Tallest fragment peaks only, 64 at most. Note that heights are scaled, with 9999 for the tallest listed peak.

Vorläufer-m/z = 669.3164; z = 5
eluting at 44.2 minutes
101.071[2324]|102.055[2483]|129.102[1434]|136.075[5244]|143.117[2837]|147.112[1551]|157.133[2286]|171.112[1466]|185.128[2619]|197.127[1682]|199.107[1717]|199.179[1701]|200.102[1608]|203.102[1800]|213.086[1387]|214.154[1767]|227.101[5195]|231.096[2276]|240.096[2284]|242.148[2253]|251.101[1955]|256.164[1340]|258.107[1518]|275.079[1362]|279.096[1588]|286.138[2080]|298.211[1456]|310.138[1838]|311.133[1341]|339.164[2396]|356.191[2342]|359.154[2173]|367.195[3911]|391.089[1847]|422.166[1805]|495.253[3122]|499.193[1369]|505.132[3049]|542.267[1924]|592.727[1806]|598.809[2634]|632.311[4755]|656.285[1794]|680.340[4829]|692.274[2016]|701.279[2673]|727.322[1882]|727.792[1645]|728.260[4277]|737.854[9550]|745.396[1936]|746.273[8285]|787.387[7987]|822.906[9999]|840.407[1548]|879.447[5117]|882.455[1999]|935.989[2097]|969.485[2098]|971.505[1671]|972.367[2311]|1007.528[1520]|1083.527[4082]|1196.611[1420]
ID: QLNC[+57.0215]DDPETEQAALLAVDYINSHIHQGYK
Confidence in the match: 99%
Share of listed intensity explained: 88% | Cleavages seen: 20 of 28 | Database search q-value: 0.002 | Source protein: Alpha-2-HS-glycoprotein (AHSG, A0A5F5Q0V8) | Location: 29-57 | Measured neutral mass: 3341.546 Da
Peak identities:
822.906 y14++
737.854 y12++
746.273 b6
787.387 y13++
136.075 Imm-Y
227.101 int PE
879.447 y15++
680.340 y11++
632.311 y5
728.260 b6-H2O
1083.527 y9
367.195 y3
495.253 y4
505.132 int NC[+57.0215]DD
143.117 int AV-CO
598.809 y10++
185.128 int AL
102.055 Imm-E
339.164 b3-NH3
356.191 b3
101.071 a1
972.367 b8
157.133 int AL-CO
240.096 int EQ-H2O
231.096 int ET
242.148 b2
359.154 int TEQ
969.485 y8
935.989 y16++
286.138 int AVD
882.455 y7
251.101 int DY-CO
745.396 y6
542.267 y9++
391.089 int C[+57.0215]DD
203.102 int ET-CO
656.285 int PETEQA
214.154 a2
199.107 int PE-CO
971.505 y17++
200.102 int QA
279.096 int DY
147.112 y1
258.107 int EQ
171.112 int AV
298.211 int ALL
129.102 y1-H2O
1196.611 y10
213.086 int DP
499.193 b4-NH3
275.079 int NC[+57.0215]
256.164 int AAL

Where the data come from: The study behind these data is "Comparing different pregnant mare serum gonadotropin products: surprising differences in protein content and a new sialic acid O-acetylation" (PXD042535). The sample originates from Equus caballus. The study compares the protein composition and the site-specific N-glycosylation of four commercial pregnant mare serum gonadotropin (equine chorionic gonadotropin) products by proteomics. Each product is one run, analysed for protein identification and glycopeptides. Sample conditions: material: pregnant mare serum gonadotropin product; product: company A. Proteins were proteolysed with trypsin. Acquisition instrument: Q Exactive.